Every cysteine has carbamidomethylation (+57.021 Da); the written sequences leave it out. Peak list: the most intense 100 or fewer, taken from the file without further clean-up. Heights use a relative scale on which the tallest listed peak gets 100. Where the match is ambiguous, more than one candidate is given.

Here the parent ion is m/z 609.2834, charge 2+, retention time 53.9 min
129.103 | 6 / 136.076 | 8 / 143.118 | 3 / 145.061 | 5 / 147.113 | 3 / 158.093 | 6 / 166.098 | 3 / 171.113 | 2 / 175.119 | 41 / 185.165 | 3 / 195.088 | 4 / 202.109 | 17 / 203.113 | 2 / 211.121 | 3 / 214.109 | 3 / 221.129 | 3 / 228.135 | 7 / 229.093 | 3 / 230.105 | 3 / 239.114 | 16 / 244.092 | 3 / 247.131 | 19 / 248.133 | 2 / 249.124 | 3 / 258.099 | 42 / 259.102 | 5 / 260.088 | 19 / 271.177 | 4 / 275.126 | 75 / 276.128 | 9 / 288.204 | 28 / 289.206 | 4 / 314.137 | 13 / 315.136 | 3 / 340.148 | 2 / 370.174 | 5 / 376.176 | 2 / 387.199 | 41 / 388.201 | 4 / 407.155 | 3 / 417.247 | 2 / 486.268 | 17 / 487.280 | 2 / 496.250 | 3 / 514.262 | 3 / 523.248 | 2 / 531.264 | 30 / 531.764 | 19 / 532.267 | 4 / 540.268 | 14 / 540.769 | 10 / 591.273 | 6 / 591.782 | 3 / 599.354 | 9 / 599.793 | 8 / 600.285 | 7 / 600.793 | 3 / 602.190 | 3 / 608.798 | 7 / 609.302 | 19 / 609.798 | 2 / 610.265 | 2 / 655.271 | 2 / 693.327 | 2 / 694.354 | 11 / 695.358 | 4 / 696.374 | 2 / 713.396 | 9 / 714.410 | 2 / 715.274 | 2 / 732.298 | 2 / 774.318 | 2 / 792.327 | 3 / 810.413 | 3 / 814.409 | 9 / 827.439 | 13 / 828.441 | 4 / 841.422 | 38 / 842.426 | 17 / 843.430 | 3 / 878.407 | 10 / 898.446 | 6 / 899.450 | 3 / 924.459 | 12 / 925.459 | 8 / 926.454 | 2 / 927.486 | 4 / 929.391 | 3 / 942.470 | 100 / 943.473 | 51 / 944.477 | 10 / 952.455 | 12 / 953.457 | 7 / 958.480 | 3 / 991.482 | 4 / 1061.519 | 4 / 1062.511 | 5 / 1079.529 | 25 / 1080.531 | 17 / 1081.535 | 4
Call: SGDMNNLVPDR, 99%
Mods: none | Molecular formula: C48H80N16O19S | Theoretical neutral mass: 1216.5506 Da | Explained intensity: 19% | Bonds covered: 8 of 10 | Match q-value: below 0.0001 | Precursor neutral mass: 1216.552 Da | Order taken from the database: S1-G2, P9-D10
Peak identities: 145.061 [b2+], 158.093 [y1-NH3+], 175.119 [y1+], 260.088 [b3+], 370.174 [y3-NH3+], 387.199 [y3+], 388.201 [y3+ M+1], 486.268 [y4+], 599.354 [y5+], 600.285 [prec-H2O++], 602.190 [b6-NH3+], 696.374 [y6-NH3+], 713.396 [y6+], 715.274 [b7-NH3+], 732.298 [b7+], 810.413 [y7-NH3+], 827.439 [y7+], 828.441 [y7+ M+1], 958.480 [y8+]
Looks chimeric with: AGVLGQM[+15.9949]EELR/2 at m/z 609.81, with 228.135 [b3+], 288.204 [y2+], 417.247 [y3+], 693.327 [y5+], 878.407 [y7+]

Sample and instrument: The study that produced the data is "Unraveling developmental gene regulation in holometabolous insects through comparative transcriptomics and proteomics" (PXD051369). Sample organism: Bombyx mori. Conditions of this sample: material: whole animal; time: pupa, day 3 post-pupation; stage: pupa. The digest was prepared with trypsin. Fragmentation by HCD; spectra measured on Orbitrap Exploris 480.